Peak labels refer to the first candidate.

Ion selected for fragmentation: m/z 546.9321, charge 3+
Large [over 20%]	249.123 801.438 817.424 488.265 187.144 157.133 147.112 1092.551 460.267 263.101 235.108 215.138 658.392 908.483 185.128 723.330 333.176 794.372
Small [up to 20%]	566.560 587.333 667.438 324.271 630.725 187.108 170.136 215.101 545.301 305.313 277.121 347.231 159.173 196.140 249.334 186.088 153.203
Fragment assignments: y1+ = 147.112, y3+ = 333.176, y6+ = 723.330, y7+ = 794.372, b4+ = 488.265, b5+ = 587.333, a4+ = 460.267
Top candidate: RMSIVEEADQFGEK
Conf.: 0.90
Calculated mass: 1637.7719 Da
Precursor mass error: +1.6 ppm
Bonds covered: 6 of 13
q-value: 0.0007
Protein: Alpha-1,4 glucan phosphorylase (pygl-1, Q9N5U1)
Location: 462-475
Measured neutral mass: 1637.774 Da
Residues whose order the peaks leave open: R1-I4, D9-F11, G12-E13

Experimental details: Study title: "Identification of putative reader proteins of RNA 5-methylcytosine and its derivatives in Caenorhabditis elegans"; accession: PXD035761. Sample source (organism): Caenorhabditis elegans. Sample conditions: material: whole worm lysate, RNA bait pulldown; time: gravid adult; medium: NGM plates with E. coli HB101. Proteolysis: trypsin. Instrument used: Q Exactive. Note that fragments of known charge are reported as if singly charged.